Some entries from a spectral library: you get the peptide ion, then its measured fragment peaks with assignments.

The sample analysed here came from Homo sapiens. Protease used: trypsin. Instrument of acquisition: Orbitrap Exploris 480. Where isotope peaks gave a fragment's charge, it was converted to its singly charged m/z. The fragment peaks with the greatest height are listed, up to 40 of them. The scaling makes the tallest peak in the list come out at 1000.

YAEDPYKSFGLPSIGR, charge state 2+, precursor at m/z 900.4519
1799.90 : 1000 "p+" | 1321.73 : 720 "y12+" | 933.52 : 510 "y9+" | 1061.61 : 294 "y10+" | 529.31 : 229 "y5+" |
846.48 : 174 "y8+" | 699.41 : 150 "y7+" | 235.11 : 124 "b2+" | 136.08 : 122 "Y immonium" | 1436.75 : 121 "y13+" |
1224.67 : 109 "y11+" | 207.11 : 98 "a2+" | 479.18 : 93 "b4+" | 389.22 : 93 "internal-PYK" | 1565.79 : 90 "y14+" |
1636.83 : 85 "y15+" | 129.10 : 85 | 261.12 : 68 "internal-PY" | 233.13 : 64 "internal-PY-CO" | 793.43 : 57 |
175.12 : 42 "y1+" | 120.08 : 41 "F immonium" | 1781.88 : 39 | 1271.59 : 39 "b11+" | 292.17 : 35 "internal-YK" |
642.39 : 35 "y6+" | 232.14 : 33 "y2+" | 576.23 : 33 "b5+" | 739.29 : 30 "b6+" | 364.15 : 28 "b3+" |
1303.71 : 26 "y12-H2O+" | 316.11 : 25 "internal-AED" | 476.25 : 23 "internal-PYKS" | 1135.58 : 23 | 915.50 : 23 "y9-H2O+" |
110.07 : 22 | 303.21 : 20 | 954.42 : 20 "b8+" | 376.15 : 19 "internal-DPY" | 126.06 : 19
How sure: confident

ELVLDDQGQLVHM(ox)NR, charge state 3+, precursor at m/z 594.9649
215.14 : 1000 "a2+" | 1328.60 : 710 "y11+" | 573.26 : 655 "y4+" | 243.13 : 571 "b2+" | 1441.68 : 488 "y12+" |
970.49 : 471 "y8+" | 509.26 : 410 "y4-CH4SO+" | 1213.57 : 353 "y10+" | 672.33 : 339 "y5+" | 1264.60 : 338 "y11-CH4SO+" |
1377.69 : 288 "y12-CH4SO+" | 785.41 : 287 "y6+" | 1081.52 : 283 "y9-NH3+" | 185.16 : 267 "internal-LV-CO" | 608.33 : 238 "y5-CH4SO+" |
906.49 : 229 "y8-CH4SO+" | 197.13 : 223 | 436.20 : 199 "y3+" | 1540.75 : 197 "y13+" | 1098.55 : 185 "y9+" |
721.41 : 185 "y6-CH4SO+" | 324.19 : 172 "b3-H2O+" | 225.12 : 154 "b2-H2O+" | 1149.58 : 140 "y10-CH4SO+" | 657.28 : 129 |
213.16 : 114 "internal-LV" | 296.20 : 108 | 289.16 : 108 "y2+" | 372.20 : 103 "y3-CH4SO+" | 342.20 : 100 "b3+" |
229.12 : 91 "internal-LD" | 913.47 : 89 "y7+" | 1424.66 : 89 "y12-NH3+" | 1034.55 : 87 "y9-CH4SO+" | 1476.76 : 84 "y13-CH4SO+" |
175.12 : 82 "y1+" | 1311.58 : 81 "y11-NH3+" | 1247.58 : 77 | 344.14 : 73 "internal-LDD" | 1360.67 : 66
How sure: confident